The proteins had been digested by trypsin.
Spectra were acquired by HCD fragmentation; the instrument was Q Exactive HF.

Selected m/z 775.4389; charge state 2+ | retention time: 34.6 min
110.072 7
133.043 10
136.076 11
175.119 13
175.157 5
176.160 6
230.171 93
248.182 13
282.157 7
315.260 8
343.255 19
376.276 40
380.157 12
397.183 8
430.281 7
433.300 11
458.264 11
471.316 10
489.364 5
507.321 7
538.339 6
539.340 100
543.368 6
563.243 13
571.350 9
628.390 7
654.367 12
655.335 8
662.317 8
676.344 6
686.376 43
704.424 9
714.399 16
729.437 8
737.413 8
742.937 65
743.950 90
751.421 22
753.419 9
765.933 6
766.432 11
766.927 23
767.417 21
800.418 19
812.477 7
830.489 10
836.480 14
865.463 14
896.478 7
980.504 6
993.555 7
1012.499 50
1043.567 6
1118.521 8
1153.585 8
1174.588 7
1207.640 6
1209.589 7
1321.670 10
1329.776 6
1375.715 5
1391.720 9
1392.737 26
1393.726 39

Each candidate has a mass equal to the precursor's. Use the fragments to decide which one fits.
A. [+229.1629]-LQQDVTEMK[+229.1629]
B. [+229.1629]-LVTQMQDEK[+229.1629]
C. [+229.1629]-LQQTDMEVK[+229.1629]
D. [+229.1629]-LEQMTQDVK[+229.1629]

Candidate A, [+229.1629]-LQQDVTEMK[+229.1629]. The number of matched b and y ions is 10 for A, 5 for B, 5 for C and 4 for D.

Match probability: 99%
Peaks accounted for:
- whole tag, 230.17
- a1, 315.26
- b1, 343.26
- y1, 376.28
- b2, 471.32
- y2, 507.32
- b4, 714.40
- y4, 737.41
- precursor-H2O 2+, 766.43
- precursor-NH3 2+, 766.93
- y5, 836.48
- b7, 1043.57
- b8, 1174.59
- y8, 1207.64